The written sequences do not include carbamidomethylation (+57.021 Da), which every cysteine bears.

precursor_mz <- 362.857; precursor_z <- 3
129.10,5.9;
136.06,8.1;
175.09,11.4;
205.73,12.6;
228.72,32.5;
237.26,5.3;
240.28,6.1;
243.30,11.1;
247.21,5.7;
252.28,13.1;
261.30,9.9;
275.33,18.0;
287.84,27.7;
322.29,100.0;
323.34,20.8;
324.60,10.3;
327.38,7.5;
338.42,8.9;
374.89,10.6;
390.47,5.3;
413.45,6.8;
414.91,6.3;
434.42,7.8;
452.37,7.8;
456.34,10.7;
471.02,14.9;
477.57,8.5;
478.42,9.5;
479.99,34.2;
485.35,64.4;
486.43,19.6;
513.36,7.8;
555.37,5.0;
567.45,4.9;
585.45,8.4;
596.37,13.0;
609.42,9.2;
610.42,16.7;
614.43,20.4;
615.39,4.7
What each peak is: y1 +R (175.09), y2 +F (322.29), y3 +Y (485.35), y3²⁺ (243.30), y4 +E (614.43), y7²⁺ +KTD (479.99), b2²⁺ +KK (129.10), b4²⁺ +TD (237.26), b2-NH3 (240.28), immonium Y (136.06), y3 iso1 (486.43), y4 iso1 (615.39)
Candidate peptides:
- KKTDEYFR | 99%
Mods: none
Elemental formula: C49H75N13O15
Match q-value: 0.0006
Species: Homo sapiens
Precursor neutral mass: 1085.549 Da

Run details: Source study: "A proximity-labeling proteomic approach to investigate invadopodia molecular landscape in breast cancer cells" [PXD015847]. Origin (species): Homo sapiens. BioID proximity biotinylation was used to map the in-cell neighbours of the invadopodia protein Tks5 in MDA-MB-231 breast cancer cells seeded on gelatin. Biotinylated proteins captured from cells expressing full-length Tks5-BirA*, PX-domain-deleted Tks5-BirA* (short form, not localized to invadopodia) or BirA* alone were compared by label-free quantification, with biological duplicates each injected three times. Conditions of this sample: strain: MDA-MB-231; material: cells; extract: avidin pulldown of biotinylated proteins. Proteins were subjected to digestion with trypsin. Acquisition was done on LTQ Orbitrap Velos. Low-resolution MS/MS; allow 0.5 m/z on fragment masses.